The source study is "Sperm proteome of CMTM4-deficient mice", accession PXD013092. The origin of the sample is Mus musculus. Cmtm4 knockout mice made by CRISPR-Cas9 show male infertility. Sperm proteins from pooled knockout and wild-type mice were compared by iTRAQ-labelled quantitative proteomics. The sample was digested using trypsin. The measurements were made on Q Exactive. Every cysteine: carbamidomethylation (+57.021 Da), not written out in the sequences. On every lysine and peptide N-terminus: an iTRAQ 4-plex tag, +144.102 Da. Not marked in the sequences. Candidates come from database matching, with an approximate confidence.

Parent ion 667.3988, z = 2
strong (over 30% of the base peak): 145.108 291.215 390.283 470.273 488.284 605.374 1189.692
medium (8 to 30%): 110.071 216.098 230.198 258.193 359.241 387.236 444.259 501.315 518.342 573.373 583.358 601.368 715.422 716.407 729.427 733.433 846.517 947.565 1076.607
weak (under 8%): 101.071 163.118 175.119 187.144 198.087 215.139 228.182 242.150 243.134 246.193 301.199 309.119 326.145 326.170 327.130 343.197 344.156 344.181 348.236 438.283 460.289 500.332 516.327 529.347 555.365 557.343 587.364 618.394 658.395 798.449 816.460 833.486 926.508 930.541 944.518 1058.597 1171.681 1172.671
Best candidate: LETLQSQVK
Conf.: 0.99
Formula: C53[13C]6H104N14[15N]2O18; Share of listed intensity explained: 84%; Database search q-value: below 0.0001; Protein match: DnaJ homolog subfamily C member 10 (Dnajc10, Q9DC23); Position in protein: 779-787; Organism: Mus musculus; Measured neutral mass: 1332.783 Da; Residues the ladder does not order: none
Identified fragments: imm. Q 101.071, intact tag 145.108, int(TL-28) 187.144, int(QS-18) 198.087, int(TL) 215.139, int(QS) 216.098, a1 230.198, int(LQ) 242.150, b1 258.193, y1 291.215, int(QSQ-18) 326.145, int(ETL-18) 326.170, int(TLQ) 343.197, int(QSQ) 344.156, int(ETL) 344.181, a2 359.241, b2 387.236, y2 390.283, a3 460.289, b3-18 470.273, b3 488.284, y3-18 500.332, y3-17 501.315, y3 518.342, a4 573.373, b4-18 583.358, y4-18 587.364, b4 601.368, y4 605.374, p-18^2 658.395, y5-18 715.422, y5-17 716.407, b5 729.427, y5 733.433, b6-18 798.449, b6 816.460, y6 846.517, b7-18 926.508, y7-17 930.541, b7 944.518, y7 947.565, y8-18 1058.597, y8 1076.607